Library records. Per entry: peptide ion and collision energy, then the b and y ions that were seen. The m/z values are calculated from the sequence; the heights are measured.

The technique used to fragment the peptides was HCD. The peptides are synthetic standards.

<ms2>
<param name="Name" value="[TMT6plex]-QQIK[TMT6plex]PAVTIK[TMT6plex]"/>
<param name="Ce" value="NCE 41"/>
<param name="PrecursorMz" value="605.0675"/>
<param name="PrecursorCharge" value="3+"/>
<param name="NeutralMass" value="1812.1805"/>
<m_z>358.23 376.28 478.82 486.29 489.36 562.86 590.41 599.37 607.92 612.40 662.92 664.46 689.48 719.46 728.49 760.51 857.57 956.63</m_z>
<relInt>35 74 61 61 28 46 45 41 23 28 34 11 23 6 17 6 100 7</relInt>
<label>"b1" "y1" "b4++" "b2" "y2" "b6++" "y3" "b3" "y7++" "b7++" "b8++" "y8++" "y4" "b9++" "y9++" "y5" "y6" "b4"</label>
</ms2>

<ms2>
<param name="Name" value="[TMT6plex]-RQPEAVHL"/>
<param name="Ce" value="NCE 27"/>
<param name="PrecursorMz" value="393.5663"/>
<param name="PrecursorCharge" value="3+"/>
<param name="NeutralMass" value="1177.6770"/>
<m_z>132.10 193.64 257.67 269.16 333.18 370.72 386.27 406.23 439.27 455.77 524.30 811.46 910.53</m_z>
<relInt>7 2 2 8 2 6 2 31 2 100 30 3 4</relInt>
<label>"y1" "b1++" "b2++" "y2" "y6++" "b4++" "b1" "b5++" "y4" "b6++" "b7++" "b5" "b6"</label>
</ms2>

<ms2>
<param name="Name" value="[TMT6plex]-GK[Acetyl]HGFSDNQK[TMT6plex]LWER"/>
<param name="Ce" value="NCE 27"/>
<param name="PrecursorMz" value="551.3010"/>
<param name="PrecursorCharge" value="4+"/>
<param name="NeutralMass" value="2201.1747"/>
<m_z>175.12 297.68 326.19 399.73 443.24 457.30 480.80 490.24 500.76 533.96 571.65 582.64 594.36 601.85 603.32 633.68 659.36 676.69 702.88 776.41 804.92</m_z>
<relInt>13 67 56 25 5 16 5 5 19 13 18 9 9 26 3 7 18 12 74 40 100</relInt>
<label>"y1" "b3++" "b4++" "b5++" "b6++" "b2" "y5++" "y3" "b7++" "b10+++" "b11+++" "y12+++" "b3" "y7++" "y4" "b12+++" "y8++" "b13+++" "y9++" "y10++" "y11++"</label>
</ms2>

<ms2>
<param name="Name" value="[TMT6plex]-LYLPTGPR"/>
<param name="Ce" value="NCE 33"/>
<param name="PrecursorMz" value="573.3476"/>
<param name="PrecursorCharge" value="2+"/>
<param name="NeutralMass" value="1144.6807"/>
<m_z>175.12 272.17 329.19 343.25 430.24 506.32 527.29 619.40 640.38 803.44 817.50 874.52 971.58</m_z>
<relInt>55 6 4 100 3 33 23 63 14 93 24 19 15</relInt>
<label>"y1" "y2" "y3" "b1" "y4" "b2" "y5" "b3" "y6" "y7" "b5" "b6" "b7"</label>
</ms2>

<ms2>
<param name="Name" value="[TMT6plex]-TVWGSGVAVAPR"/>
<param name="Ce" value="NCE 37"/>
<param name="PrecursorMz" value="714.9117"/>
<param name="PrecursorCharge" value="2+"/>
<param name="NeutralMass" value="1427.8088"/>
<m_z>175.12 272.17 331.22 343.21 430.29 442.28 616.37 669.40 673.39 756.44 760.42 813.46 817.44 916.51 987.55 999.54 1086.61 1098.61 1157.65</m_z>
<relInt>49 34 88 16 66 9 30 13 18 21 15 70 78 59 82 100 26 57 18</relInt>
<label>"y1" "y2" "b1" "y3" "b2" "y4" "b3" "y7" "b4" "y8" "b5" "y9" "b6" "b7" "b8" "y10" "b9" "y11" "b10"</label>
</ms2>

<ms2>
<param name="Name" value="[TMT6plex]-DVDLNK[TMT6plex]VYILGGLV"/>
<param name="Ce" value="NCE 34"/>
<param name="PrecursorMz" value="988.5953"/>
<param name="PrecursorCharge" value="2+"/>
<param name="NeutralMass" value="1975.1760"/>
<m_z>231.17 345.20 444.27 458.30 559.29 571.38 621.88 672.38 703.41 734.44 759.95 786.42 816.50 845.00 873.51 930.06 1143.68 1242.75 1304.81 1405.81 1417.90 1518.89</m_z>
<relInt>15 47 15 4 75 4 65 11 100 4 60 13 20 11 16 4 5 4 2 4 2 2</relInt>
<label>"y2" "b1" "b2" "y5" "b3" "y6" "b7++" "b4" "b8++" "y7" "b9++" "b5" "y13++" "b11++" "b12++" "b13++" "b6" "b7" "y10" "b8" "y11" "b9"</label>
</ms2>

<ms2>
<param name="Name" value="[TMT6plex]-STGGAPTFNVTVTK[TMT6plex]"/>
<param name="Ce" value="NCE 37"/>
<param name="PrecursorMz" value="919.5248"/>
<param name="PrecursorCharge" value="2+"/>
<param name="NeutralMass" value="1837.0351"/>
<m_z>317.20 376.28 418.25 475.27 477.32 532.29 576.39 603.33 618.36 677.44 700.38 776.51 801.43 890.55 948.50 1037.62 1062.54 1138.67 1161.61 1235.72 1262.66 1306.76 1361.73 1363.78 1420.80 1462.77 1521.85</m_z>
<relInt>39 64 22 20 77 74 28 100 1 43 5 13 21 12 12 7 27 3 11 20 8 2 4 2 3 2 2</relInt>
<label>"b1" "y1" "b2" "b3" "y2" "b4" "y3" "b5" "y9++" "y4" "b6" "y5" "b7" "y6" "b8" "y7" "b9" "y8" "b10" "y9" "b11" "y10" "b12" "y11" "y12" "b13" "y13"</label>
</ms2>

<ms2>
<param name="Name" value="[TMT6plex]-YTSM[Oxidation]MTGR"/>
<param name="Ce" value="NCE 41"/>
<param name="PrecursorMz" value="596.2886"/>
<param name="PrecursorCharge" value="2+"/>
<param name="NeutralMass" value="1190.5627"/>
<m_z>175.12 232.14 333.19 393.23 464.23 494.28 581.31 728.35</m_z>
<relInt>100 42 15 67 42 53 82 37</relInt>
<label>"y1" "y2" "y3" "b1" "y4" "b2" "b3" "b4"</label>
</ms2>